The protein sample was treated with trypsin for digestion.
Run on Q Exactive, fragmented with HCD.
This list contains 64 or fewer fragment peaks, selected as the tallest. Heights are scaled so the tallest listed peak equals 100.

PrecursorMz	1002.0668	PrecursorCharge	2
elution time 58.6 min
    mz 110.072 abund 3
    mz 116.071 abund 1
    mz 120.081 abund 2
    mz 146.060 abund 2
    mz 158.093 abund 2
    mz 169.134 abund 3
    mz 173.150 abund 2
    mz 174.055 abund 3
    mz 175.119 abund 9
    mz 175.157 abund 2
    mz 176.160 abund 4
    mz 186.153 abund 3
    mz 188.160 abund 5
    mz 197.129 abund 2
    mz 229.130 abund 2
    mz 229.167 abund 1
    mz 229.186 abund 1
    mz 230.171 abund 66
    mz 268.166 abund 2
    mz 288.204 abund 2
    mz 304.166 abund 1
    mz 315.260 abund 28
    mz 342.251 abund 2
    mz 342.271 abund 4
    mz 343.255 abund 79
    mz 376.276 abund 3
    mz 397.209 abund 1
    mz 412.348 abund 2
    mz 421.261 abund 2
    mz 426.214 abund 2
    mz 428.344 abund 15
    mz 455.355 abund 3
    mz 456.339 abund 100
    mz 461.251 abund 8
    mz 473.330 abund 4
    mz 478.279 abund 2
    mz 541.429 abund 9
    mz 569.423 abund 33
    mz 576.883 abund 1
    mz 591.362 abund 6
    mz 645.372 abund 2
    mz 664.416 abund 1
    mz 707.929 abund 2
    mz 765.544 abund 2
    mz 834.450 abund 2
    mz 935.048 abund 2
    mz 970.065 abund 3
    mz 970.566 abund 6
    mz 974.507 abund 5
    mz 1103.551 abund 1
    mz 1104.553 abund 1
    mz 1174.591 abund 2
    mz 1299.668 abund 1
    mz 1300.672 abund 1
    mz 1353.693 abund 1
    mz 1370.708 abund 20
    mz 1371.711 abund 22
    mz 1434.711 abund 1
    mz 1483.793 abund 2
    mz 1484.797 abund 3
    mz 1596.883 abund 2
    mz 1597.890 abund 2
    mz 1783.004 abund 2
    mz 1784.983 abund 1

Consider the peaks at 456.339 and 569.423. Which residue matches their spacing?
That is a gap of 113.084, so it matches leucine or isoleucine (L/I) (residue mass 113.084).

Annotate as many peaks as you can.
175.119 -> y1 +R | 288.204 -> y2 +L | 478.279 -> y3 +W[+3.9949] | 591.362 -> y4 +I | 834.450 -> y6 +NE | 1434.711 -> y12 | 343.255 -> b1 +[+229.1629]-L | 456.339 -> b2 +L | 569.423 -> b3 +I | 765.544 -> b5 +PV | 158.093 -> y1-NH3 | 461.251 -> y3-NH3 | 974.507 -> y8-CH4SO | 1103.551 -> y9-CH4SO | 1174.591 -> y10-CH4SO | 1370.708 -> y12-CH4SO | 1483.793 -> y13-CH4SO | 1596.883 -> y14-CH4SO | 315.260 -> a1 | 428.344 -> a2 | 541.429 -> a3 | 970.065 -> precursor-CH4SO 2+ | 169.134 -> int(PV-CO) | 197.129 -> int(PV) | 268.166 -> int(PVA) | 304.166 -> int(IW[+3.9949]) | 397.209 -> int(PVAE) | 230.171 -> whole tag | 970.566 -> precursor-CH4SO 2+ isotope | 1104.553 -> y9-CH4SO isotope | 1371.711 -> y12-CH4SO isotope | 1484.797 -> y13-CH4SO isotope | 1597.890 -> y14-CH4SO isotope

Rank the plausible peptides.
[+229.1629]-LLIPVAEGM[+15.9949]NEIW[+3.9949]LR (prob. 90%)

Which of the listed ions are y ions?
y1, y2, y3, y4, y6 and y12.